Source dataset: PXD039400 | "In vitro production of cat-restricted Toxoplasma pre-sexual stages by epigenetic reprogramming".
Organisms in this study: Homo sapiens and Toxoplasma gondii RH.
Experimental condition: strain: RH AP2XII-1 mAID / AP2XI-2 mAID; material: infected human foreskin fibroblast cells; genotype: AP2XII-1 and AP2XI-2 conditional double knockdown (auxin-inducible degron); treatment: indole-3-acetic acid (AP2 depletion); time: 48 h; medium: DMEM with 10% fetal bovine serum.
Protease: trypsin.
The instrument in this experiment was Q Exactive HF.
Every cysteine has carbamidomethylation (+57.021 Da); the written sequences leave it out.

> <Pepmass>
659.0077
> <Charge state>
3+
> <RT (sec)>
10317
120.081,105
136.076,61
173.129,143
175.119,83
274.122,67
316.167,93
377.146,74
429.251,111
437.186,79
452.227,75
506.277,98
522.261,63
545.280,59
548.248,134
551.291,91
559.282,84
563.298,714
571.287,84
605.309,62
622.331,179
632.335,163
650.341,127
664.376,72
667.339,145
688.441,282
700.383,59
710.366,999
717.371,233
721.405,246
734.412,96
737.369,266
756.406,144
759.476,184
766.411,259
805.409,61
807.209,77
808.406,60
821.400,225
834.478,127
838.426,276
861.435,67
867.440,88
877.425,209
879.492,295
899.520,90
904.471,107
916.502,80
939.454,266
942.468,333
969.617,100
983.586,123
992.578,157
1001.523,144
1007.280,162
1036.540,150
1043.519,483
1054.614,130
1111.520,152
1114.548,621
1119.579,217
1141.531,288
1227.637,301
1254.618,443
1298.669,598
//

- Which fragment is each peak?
  - 175.119: y1
- 506.277: y4
- 563.298: y5
- 710.366: y6
- 838.426: y7
- 1141.531: y10
- 1254.618: y11
- 622.331: b6
- 721.405: b7
- 834.478: b8
- 1036.540: b10
- 821.400: y7-NH3
- 737.369: y13-NH3 2+
- 605.309: b6-NH3
- 1119.579: b11-H2O
- 452.227: internal-NSIH
- 120.081: immonium F

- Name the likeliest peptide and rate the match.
  1. VANSIHVLSDTQFGSLMR | 99%

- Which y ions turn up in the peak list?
  y1, y4, y5, y6, y7, y10 and y11.

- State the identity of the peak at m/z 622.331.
  At m/z 622.331: b6, corresponding to the first 6 residues (VANSIH), charge 1+.